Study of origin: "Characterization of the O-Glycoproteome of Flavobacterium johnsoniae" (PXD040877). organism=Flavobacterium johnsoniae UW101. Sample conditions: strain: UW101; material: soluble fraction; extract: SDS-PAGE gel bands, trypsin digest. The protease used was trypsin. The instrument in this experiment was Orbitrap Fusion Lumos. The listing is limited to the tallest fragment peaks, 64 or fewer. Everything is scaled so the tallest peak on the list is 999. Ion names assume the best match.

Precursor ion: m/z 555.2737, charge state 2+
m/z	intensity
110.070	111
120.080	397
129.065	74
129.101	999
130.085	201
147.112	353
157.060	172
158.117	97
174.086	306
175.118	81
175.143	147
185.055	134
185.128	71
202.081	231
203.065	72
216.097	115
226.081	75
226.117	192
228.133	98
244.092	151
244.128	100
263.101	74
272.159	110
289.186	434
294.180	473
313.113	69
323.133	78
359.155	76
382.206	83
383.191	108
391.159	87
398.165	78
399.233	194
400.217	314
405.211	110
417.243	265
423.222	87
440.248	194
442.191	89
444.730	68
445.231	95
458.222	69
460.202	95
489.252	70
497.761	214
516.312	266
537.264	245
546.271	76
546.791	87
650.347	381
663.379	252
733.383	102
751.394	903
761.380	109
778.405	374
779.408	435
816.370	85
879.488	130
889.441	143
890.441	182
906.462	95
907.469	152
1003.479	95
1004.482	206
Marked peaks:
y1 +K	147.112
y2 +F	294.180
y3 +E	423.222
y4 +N	537.264
y5 +L	650.347
y6 +T	751.394
y7 +K	879.488
y7^2	440.248
y8^2 +D	497.761
b3 +DDK	359.155
b4 +T	460.202
b7 +LNE	816.370
y1-H2O	129.101
y1-NH3	130.085
y3-H2O	405.211
y6-H2O	733.383
y8-NH3^2	489.252
b4-H2O	442.191
a2	203.065
prec-H2O^2	546.271
internal NEF	391.159
internal TLNE	458.222
F immonium	120.080
Matches:
* DDKTLNEFK 99%
Explained intensity: 46%
Bonds covered: 8 of 8
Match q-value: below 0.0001
From protein: Candidate alpha-glycosyltransferase Glycosyltransferase family 4 (Fjoh_4580, A5FB42)
Protein positions: 338-346
Measured neutral mass: 1108.533 Da
Residues the ladder does not order: none